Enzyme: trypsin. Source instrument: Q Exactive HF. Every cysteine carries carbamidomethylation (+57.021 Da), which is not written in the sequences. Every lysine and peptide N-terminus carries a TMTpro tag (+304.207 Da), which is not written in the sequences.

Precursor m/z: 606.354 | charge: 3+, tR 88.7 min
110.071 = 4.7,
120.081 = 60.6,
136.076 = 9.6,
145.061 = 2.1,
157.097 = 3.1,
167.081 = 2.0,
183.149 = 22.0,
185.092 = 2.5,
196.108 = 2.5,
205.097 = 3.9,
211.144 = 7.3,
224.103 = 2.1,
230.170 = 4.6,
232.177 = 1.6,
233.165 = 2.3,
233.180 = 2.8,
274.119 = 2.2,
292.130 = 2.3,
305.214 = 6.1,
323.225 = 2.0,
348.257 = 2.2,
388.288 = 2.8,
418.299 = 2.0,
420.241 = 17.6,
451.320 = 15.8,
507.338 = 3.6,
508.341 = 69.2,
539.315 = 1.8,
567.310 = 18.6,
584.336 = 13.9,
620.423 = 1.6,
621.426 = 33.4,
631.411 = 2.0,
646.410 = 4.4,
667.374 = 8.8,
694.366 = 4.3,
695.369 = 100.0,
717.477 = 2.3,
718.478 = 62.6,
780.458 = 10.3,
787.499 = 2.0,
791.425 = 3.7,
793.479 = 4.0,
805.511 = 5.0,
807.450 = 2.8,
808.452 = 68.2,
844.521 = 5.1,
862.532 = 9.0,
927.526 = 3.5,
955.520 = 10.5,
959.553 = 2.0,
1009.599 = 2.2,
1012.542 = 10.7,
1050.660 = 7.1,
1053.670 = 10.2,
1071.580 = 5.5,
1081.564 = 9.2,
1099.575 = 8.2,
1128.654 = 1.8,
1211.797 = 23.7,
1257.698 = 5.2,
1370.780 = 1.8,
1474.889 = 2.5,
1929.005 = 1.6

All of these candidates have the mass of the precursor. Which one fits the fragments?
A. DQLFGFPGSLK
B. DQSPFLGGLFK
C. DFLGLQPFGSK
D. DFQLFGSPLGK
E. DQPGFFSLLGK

Which one? D, DFQLFGSPLGK.

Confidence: 0.99
Peak labels:
695.369	b3
508.341	y2
808.452	b4
718.478	y4
120.081	imm. F
621.426	y3
183.149	PL-CO internal
567.310	b2
420.241	b1
451.320	y1
1012.542	b6
955.520	b5
780.458	a4
1081.564	b7-H2O
862.532	y6
667.374	a3
1099.575	b7
211.144	PL internal
305.214	whole tag
1071.580	a7
844.521	y6-H2O
805.511	y5
205.097	FG internal
791.425	b4-NH3
927.526	a5
157.097	SP-CO internal
185.092	SP internal
292.130	FGS internal
274.119	FGS-H2O internal
1009.599	y7
145.061	GS internal
787.499	y5-H2O
167.081	SP-H2O internal
539.315	a2